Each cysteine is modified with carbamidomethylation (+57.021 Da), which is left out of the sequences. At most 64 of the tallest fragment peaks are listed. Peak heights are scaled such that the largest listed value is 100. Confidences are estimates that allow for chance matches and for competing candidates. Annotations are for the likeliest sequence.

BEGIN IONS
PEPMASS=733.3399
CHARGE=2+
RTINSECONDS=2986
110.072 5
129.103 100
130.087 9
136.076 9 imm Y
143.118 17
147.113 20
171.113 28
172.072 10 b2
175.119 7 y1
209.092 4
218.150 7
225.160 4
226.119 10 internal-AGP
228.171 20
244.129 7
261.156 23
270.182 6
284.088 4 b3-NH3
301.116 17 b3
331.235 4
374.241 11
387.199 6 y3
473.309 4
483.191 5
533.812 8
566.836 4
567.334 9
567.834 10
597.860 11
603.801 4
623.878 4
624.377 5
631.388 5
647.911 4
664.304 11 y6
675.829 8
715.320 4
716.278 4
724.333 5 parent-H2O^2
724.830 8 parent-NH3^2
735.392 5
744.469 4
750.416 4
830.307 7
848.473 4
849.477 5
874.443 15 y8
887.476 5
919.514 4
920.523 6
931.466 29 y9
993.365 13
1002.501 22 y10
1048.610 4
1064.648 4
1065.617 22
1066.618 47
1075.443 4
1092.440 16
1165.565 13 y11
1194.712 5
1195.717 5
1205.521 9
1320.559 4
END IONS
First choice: NGEYAGPIGGYPDR, probability 0.99
Mass error: +1.3 ppm
Explained intensity: 24%
Cleavages seen: 8 of 13
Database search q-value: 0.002
Protein match: TonB-dependent outer membrane receptor (PBR_2400, D8DUK7)

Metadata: The sample was sourced from Segatella baroniae B14. Sample conditions: strain: B14; material: cells; medium: M2-B. Proteolytic enzyme: trypsin. Acquisition: HCD on Q Exactive HF.